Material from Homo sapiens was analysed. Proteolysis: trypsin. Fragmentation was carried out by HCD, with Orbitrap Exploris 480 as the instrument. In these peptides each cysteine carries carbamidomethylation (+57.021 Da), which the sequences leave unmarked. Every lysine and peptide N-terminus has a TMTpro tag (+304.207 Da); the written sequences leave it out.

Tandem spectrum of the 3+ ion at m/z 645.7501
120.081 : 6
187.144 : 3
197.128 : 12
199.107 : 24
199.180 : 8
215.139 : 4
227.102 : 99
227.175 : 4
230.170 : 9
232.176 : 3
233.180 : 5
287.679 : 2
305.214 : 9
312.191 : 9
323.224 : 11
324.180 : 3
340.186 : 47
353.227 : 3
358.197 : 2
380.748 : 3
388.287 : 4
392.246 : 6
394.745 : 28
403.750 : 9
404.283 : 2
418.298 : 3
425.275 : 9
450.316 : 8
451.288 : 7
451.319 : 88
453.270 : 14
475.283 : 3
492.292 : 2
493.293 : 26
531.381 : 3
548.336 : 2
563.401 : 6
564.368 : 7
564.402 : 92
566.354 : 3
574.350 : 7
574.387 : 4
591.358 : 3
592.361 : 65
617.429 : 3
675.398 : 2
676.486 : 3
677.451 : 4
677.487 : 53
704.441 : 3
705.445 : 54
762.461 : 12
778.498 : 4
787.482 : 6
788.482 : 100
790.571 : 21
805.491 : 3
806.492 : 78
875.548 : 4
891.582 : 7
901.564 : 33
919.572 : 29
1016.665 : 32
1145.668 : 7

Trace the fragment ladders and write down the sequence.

Converting the precursor at m/z 645.7501 (3+) to neutral mass gives 1934.228 Da.

y ladder as read from the C-terminus, with water plus a proton (19.018) as the base:
y1 451.319: +432.301 = K(+304.21)
y2 564.402: +113.083 = L/I
y3 677.487: +113.085 = L/I
y4 790.571: +113.084 = L/I
y6 1016.665: +226.094 = possibly E + P
From the final y ion to the whole peptide (MH+): 918.57 = a stretch that the mass alone does not identify

b ladder (N-terminus first), start = proton (1.007):
b1 392.246: +391.239 = S with the terminal +304.21
b2 493.293: +101.047 = T
b3 592.361: +99.068 = V
b4 705.445: +113.084 = L/I
b5 806.492: +101.047 = T
b6 919.572: +113.080 = L/I
b8 1145.668: +226.096 = possibly E + P

Combined: STVLTL{226.096}LLLK. These steps give only the mass of each gap. L stands for leucine or isoleucine, which have the same mass.

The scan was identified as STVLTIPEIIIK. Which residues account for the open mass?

226.096 Da is PE, whose residues add up to 226.095.
The peptide's calculated mass is 1934.231 Da.

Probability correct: 0.99
Peak identities:
187.144 → internal LT-CO
197.128 → internal LT-H2O
199.107 → internal PE-CO
199.180 → internal II-CO
215.139 → internal LT
227.102 → internal PE
227.175 → internal II
305.214 → cleaved tag
312.191 → internal TIP
340.186 → internal IPE
392.246 → b1
425.275 → internal LTIP
451.319 → y1
453.270 → internal IPEI
475.283 → b2-H2O
493.293 → b2
564.368 → a3
564.402 → y2
566.354 → internal PEIII
574.350 → b3-H2O
592.361 → b3
677.451 → a4
677.487 → y3
705.445 → b4
778.498 → a5
788.482 → b5-H2O
790.571 → y4
806.492 → b5
891.582 → a6
901.564 → b6-H2O
919.572 → b6
1016.665 → y6
1145.668 → b8